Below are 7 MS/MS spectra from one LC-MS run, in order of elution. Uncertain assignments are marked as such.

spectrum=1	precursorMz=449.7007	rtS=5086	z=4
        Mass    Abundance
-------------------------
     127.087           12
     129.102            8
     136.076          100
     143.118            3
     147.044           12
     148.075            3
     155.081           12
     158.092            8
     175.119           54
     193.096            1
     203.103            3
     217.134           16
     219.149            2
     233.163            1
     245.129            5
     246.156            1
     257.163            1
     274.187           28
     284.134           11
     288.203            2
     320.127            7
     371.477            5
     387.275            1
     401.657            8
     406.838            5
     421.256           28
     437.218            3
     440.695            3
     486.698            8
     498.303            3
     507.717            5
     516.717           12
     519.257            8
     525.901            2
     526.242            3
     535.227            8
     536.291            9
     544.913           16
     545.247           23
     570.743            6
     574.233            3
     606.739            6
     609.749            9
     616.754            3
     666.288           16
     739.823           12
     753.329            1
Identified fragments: 175.119 = y1; 274.187 = y2; 421.256 = y3; 536.291 = y4; 753.329 = y6; 574.233 = y9++; 609.749 = y10++; 666.288 = y11++; 739.823 = y12++; 158.092 = y1-NH3; 257.163 = y2-NH3; 519.257 = y4-NH3; 193.096 = a2; 127.087 = int(GP-CO); 155.081 = int(GP); 217.134 = int(PF-CO); 245.129 = int(PF); 136.076 = imm Y
Rank 1: YGPFLADLQGC[Carbamidomethyl]DFVR, carrying a calcium ion in place of two protons (+37.947 Da) at an undetermined site, probability 0.90

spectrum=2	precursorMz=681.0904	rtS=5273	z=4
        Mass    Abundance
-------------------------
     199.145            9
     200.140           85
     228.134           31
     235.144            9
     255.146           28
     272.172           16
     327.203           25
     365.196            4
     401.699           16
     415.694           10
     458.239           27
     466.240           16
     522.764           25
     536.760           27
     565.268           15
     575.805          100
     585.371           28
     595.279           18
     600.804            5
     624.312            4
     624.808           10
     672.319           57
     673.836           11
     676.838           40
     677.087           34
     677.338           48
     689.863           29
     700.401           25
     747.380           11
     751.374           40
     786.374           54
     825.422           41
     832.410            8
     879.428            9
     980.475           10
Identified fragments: 272.172 = y2; 585.371 = y5; 700.401 = y6; 575.805 = y9++; 689.863 = y11++; 747.380 = y12++; 825.422 = y14++; 228.134 = b2; 365.196 = b3; 536.760 = b9++; 565.268 = b10++; 672.319 = b12++; 786.374 = b14++; 255.146 = y2-NH3; 624.312 = y10-H2O++; 624.808 = y10-NH3++; 200.140 = a2; 676.838 = precursor-NH3++++; 677.087 = precursor-NH3++++ iso1; 677.338 = precursor-NH3++++ iso2
Rank 1: NLHVLSQLEGVDLDMYRDTVLPR + a potassium ion in place of a proton (+37.956 Da) (site open), probability 0.40

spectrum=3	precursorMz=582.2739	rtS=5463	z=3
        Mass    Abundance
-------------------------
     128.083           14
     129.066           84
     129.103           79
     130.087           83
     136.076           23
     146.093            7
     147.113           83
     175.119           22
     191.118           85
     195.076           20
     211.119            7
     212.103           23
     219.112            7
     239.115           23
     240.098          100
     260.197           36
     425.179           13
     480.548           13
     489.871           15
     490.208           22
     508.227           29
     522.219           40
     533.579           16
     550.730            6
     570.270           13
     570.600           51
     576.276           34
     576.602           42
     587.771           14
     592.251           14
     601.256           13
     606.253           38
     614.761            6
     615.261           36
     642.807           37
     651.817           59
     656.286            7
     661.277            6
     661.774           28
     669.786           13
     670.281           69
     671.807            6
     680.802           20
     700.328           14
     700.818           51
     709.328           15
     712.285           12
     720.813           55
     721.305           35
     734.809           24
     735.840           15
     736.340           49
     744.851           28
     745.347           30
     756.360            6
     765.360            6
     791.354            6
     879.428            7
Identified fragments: 147.113 = y1; 260.197 = y2; 651.817 = y11++; 709.328 = y12++; 744.851 = y13++; 601.256 = b6; 129.103 = y1-H2O; 130.087 = y1-NH3; 642.807 = y11-H2O++; 700.328 = y12-H2O++; 700.818 = y12-NH3++; 735.840 = y13-H2O++; 736.340 = y13-NH3++; 239.115 = b2-H2O; 240.098 = b2-NH3; 425.179 = b4-H2O; 576.276 = precursor-H2O+++; 576.602 = precursor-NH3+++; 745.347 = y13++ iso1
Rank 1: QQADSALSEFLQEIK with a calcium ion in place of two protons (+37.947 Da); the site is not settled, probability 0.40

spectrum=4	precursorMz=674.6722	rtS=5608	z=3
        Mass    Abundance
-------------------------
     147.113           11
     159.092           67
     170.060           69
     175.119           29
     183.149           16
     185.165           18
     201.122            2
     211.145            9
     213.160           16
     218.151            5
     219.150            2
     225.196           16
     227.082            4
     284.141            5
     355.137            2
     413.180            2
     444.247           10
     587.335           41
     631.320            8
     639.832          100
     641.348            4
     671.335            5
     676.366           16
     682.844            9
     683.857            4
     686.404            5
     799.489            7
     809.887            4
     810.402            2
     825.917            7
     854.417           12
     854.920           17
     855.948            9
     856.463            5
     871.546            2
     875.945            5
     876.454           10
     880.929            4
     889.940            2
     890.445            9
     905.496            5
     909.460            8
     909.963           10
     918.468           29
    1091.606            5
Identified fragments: 147.113 = y1; 218.151 = y2; 444.247 = y4; 825.917 = y14++; 889.940 = y16++; 918.468 = y17++; 201.122 = y2-NH3; 909.460 = y17-H2O++; 909.963 = y17-NH3++; 159.092 = imm W
Rank 1: WGGALLELSQFQPIPEAK with a calcium ion in place of two protons (+37.947 Da) (unlocalised), probability 0.40 or ADPTDRSSPRLEHVAQDK, probability 0.20

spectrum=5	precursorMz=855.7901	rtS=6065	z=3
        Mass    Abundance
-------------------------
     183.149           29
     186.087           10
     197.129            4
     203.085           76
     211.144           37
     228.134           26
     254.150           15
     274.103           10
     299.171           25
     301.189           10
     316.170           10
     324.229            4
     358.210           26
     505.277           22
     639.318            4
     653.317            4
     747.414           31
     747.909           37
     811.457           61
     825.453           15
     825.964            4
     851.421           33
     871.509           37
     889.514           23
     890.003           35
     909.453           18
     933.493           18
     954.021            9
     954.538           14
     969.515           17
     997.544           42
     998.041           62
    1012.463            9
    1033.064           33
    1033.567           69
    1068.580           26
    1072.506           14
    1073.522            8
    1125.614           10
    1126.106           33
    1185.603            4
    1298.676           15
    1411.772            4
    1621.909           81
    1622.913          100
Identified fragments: nothing assigned
Rank 1: no peptide assigned

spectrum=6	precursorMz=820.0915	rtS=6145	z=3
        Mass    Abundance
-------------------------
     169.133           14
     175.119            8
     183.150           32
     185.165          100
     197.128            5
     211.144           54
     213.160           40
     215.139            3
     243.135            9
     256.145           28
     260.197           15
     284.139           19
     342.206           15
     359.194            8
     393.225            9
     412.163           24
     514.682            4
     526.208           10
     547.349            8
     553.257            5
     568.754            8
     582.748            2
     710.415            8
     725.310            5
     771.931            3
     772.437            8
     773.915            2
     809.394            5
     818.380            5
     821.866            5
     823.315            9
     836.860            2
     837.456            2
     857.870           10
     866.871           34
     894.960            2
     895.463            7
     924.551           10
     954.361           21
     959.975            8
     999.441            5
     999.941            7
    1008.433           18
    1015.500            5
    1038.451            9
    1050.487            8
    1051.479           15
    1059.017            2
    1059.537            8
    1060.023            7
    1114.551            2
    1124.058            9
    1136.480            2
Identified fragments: 260.197 = y2; 547.349 = y5; 710.415 = y6; 924.551 = y8; 894.960 = y16++; 1059.017 = y19++; 213.160 = b2; 342.206 = b3; 823.315 = b7; 954.361 = b8; 1114.551 = y20-H2O++; 185.165 = a2; 359.194 = int(SAVT)
Rank 1: VIEAQEDMPILSAVTLYSSLLK with a potassium ion in place of a proton (+37.956 Da); the site is not settled, probability 0.40

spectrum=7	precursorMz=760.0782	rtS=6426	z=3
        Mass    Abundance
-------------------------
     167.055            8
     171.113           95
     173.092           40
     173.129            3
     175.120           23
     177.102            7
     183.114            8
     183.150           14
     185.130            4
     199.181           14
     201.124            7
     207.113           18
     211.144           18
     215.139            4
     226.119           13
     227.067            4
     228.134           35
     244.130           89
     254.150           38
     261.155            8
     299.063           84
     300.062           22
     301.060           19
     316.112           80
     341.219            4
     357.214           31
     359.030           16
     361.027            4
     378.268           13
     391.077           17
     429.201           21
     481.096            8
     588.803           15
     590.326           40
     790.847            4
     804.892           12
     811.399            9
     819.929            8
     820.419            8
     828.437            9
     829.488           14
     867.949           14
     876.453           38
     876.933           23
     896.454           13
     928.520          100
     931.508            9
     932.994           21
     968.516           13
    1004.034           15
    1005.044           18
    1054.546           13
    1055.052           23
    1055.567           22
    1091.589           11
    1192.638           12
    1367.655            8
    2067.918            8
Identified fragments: 261.155 = y2; 876.453 = y7; 819.929 = y14++; 932.994 = y16++; 968.516 = y17++; 1004.034 = y18++; 1054.546 = y19++; 171.113 = b2; 244.130 = y2-NH3; 357.214 = y3-NH3; 811.399 = y14-NH3++; 867.949 = y15-NH3++; 254.150 = b3-H2O; 341.219 = int(LLN); 1055.052 = y19++ iso1
Rank 1: AVTAALLNLVGDLIC[Carbamidomethyl]QLTINK, carrying a potassium ion in place of a proton (+37.956 Da) at an undetermined site, probability 0.30

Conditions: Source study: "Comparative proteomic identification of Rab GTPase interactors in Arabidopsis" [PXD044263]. Sample: Arabidopsis thaliana. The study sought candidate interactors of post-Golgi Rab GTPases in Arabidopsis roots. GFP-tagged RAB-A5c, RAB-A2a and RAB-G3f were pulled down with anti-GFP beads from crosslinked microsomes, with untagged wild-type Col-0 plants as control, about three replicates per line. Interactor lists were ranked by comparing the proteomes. Recorded for this sample: strain: Col-0; material: roots; treatment: naphthyl acetic acid; dose: 5 µM; time: 3 days after treatment (17 days growth); medium: 0.3x Murashige and Skoog, 1% sucrose, liquid; extract: anti-GFP co-immunoprecipitation of crosslinked microsomes. The proteins were cleaved with trypsin. The measurements were made on Q Exactive.